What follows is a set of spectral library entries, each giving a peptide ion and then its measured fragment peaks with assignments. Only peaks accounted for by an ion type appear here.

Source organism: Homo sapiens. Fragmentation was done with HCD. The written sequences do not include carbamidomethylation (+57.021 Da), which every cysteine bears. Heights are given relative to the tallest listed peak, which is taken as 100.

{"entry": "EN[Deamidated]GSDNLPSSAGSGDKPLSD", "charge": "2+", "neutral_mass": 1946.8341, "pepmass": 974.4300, "mz": [102.0553,145.0613,173.0562,183.1497,185.0933,201.1234,211.1447,227.0684,230.0772,245.0771,284.0875,298.1758,317.1090,343.1612,371.1201,375.1159,430.1937,431.2146,486.1451,487.2118,504.1576,559.3080,600.1885,601.1753,609.2856,618.2047,703.2855,713.2744,714.2658,731.2716,818.3862,864.3836,875.4033,946.4413,965.4342,965.9058,1033.4762,1073.4425,1120.5016,1199.5436,1217.5657,1330.6354,1444.6639], "h": [6,2,2,3,2,2,3,2,3,2,3,2,3,2,3,2,2,11,7,7,2,9,11,14,5,3,7,27,18,16,3,2,15,6,8,6,6,2,8,7,100,9,3], "ann": ["a1","int GS","int N[Deamidated]G","int LP-CO","int PS","int LS","int LP","b2-H2O","int DN","b2","b3-H2O","int LPS","int SDN","int DNL","b4-H2O","int N[Deamidated]GSD","int SDNL","y4","b5-H2O","int PSSAGS","b5","y5","b6-H2O","b6-NH3","y13++","b6","a7","b7-H2O","b7-NH3","b7","y8","b18++","y9","y10","p-H2O++","p-NH3++","y11","b11","y12","y13-H2O","y13","y14","y15"]}
Confidence: firm

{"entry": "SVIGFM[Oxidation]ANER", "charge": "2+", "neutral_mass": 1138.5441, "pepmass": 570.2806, "mz": [120.0807,159.1133,171.1127,175.1195,187.1081,300.1925,304.1617,357.2141,392.1773,445.2323,477.2304,489.2434,636.2811,776.3688,783.3478,840.3702,953.4543], "h": [1,36,2,2,43,11,2,2,8,3,100,12,16,18,18,85,42], "ann": ["imm. F","a2","int IG","y1","b2","b3","y2","b4","y6++","y8-CH4SO++","y8++","y4","y5","y7-CH4SO","y6","y7","y8"]}
Confidence: firm

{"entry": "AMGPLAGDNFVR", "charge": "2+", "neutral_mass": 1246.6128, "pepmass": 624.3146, "mz": [120.0813,127.0868,155.0816,175.0901,175.1190,183.1494,189.0676,203.0851,211.1442,268.1659,274.1870,339.2021,470.2415,494.7666,523.2762,535.3022,650.3242,707.3476,761.3615,778.3845,891.4702,988.5251,1045.5532], "h": [5,34,31,15,10,19,2,10,6,14,3,10,4,30,6,28,11,86,4,100,41,15,37], "ann": ["imm. F","int GP-CO","int GP","a2","y1","int PL-CO","int MG","b2","int PL","int GPL","y2","int GPLA","b5","y9++","y10++","y4","y5","y6","y7-NH3","y7","y8","y9","y10"]}
Confidence: firm

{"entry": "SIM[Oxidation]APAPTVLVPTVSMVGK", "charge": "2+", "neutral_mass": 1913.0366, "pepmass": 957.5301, "mz": [141.1016,147.1127,169.0974,171.1134,173.1286,181.0960,187.1083,191.0847,199.1078,201.1237,204.1341,219.0794,240.1351,280.1659,298.1750,303.2032,316.1346,330.1475,332.1656,348.1584,355.1942,387.1702,401.1814,411.2590,419.1955,434.2402,510.3298,516.2477,521.2786,569.2772,579.3502,587.2823,615.3135,664.3852,664.8859,748.4227,818.4431,917.5076,1030.6075,1129.6581,1327.7656,1398.7921,1495.8552], "h": [3,5,6,5,18,4,2,13,7,12,6,23,3,5,6,3,3,4,4,63,4,13,11,14,26,3,14,7,6,5,12,12,7,12,17,14,100,20,28,6,61,6,67], "ann": ["int AP-CO","y1","int AP","int PT-CO","a2","int PT-H2O","y2-NH3","int M[Oxidation]A-CO","int PT","b2","y2","int M[Oxidation]A","int APA","int PTV-H2O","int PTV","y3","int M[Oxidation]AP","b3-H2O","int IM[Oxidation]A","b3","b4-CH4SO","int M[Oxidation]APA","b4-H2O","int PTVL","b4","y4","int PTVLV","b5","y5","b6-H2O","int PAPTVL","b6","int PTVSMV","y13++","y13++ iso1","y15++","y8","y9","y10","y11","y13","y14","y15"]}
Confidence: firm